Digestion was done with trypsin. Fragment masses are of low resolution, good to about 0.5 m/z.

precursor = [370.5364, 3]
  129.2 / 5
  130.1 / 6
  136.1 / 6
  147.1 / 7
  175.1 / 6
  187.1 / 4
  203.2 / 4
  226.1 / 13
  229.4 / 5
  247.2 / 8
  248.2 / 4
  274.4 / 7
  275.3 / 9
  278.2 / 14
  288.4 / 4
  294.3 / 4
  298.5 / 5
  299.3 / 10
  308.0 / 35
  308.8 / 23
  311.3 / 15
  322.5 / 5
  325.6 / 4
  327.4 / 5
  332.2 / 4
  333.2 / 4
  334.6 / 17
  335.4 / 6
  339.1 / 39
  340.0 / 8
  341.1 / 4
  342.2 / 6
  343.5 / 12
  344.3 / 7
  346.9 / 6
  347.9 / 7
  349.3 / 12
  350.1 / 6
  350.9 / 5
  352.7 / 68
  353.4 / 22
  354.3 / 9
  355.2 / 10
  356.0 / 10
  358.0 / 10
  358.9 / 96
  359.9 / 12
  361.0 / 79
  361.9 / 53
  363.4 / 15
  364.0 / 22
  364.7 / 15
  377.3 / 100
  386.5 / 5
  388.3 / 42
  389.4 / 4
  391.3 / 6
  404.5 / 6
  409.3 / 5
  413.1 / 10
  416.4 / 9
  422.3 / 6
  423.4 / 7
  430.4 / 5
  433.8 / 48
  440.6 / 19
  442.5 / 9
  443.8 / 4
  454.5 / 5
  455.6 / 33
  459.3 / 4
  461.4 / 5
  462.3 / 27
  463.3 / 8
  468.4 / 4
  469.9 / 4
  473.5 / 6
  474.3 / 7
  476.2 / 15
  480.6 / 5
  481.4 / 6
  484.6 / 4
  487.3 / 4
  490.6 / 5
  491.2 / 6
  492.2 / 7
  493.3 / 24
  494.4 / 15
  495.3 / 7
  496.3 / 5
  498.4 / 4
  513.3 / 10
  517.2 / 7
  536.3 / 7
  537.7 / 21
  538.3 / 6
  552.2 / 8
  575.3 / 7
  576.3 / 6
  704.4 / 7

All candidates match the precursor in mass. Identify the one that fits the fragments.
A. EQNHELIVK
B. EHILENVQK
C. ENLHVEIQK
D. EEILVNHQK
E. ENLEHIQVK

Answer: C
Matched b and y ions stand at 3 for A, 9 for B, 11 for C, 3 for D and 6 for E.

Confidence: 99%
Assigned peaks: 147.1 [y1+]; 226.1 [b2-H2O+]; 275.3 [y2+]; 352.7 [b6-H2O++]; 364.7 [p-H2O+++]; 377.3 [y6++]; 388.3 [y3+]; 389.4 [y3+ M+1]; 433.8 [y7++]; 476.2 [b4-H2O+]